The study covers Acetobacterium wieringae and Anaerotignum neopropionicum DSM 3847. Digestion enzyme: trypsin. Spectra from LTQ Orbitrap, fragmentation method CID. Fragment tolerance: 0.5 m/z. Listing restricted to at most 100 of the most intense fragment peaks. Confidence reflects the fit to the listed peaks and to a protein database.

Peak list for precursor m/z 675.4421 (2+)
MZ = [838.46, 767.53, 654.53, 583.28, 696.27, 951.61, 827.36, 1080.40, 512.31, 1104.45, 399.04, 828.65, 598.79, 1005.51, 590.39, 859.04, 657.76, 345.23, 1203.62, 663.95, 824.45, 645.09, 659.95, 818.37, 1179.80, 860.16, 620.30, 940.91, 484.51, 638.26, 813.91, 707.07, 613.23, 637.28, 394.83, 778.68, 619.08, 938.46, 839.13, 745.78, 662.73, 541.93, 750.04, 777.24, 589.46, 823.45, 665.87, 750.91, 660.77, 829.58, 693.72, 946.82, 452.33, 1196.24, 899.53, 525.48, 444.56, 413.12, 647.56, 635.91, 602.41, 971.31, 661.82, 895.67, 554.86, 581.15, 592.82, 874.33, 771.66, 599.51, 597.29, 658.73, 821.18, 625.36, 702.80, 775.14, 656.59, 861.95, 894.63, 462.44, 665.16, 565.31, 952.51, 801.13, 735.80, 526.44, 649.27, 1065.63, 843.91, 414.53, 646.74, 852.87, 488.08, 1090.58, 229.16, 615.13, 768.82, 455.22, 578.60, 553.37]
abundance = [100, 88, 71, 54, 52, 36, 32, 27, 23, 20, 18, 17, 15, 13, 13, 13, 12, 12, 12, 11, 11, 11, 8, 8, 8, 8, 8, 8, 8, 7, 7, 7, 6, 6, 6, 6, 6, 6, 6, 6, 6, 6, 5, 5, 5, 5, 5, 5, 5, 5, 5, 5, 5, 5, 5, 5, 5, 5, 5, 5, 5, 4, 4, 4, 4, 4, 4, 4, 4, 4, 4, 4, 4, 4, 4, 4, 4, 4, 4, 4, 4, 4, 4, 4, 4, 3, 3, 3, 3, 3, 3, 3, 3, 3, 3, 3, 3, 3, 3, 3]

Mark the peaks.
838.46 -> y8; 767.53 -> y7; 654.53 -> y6; 583.28 -> b6; 696.27 -> b7; 951.61 -> y9; 1080.40 -> y10; 512.31 -> b5; 1104.45 -> b11; 399.04 -> b4; 1005.51 -> b10; 590.39 -> y11++; 345.23 -> y3; 1203.62 -> b12; 1179.80 -> y11; 565.31 -> b6-H2O; 952.51 -> y9 M+1

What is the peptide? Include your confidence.
AVVEIAIPIVVVK, 99%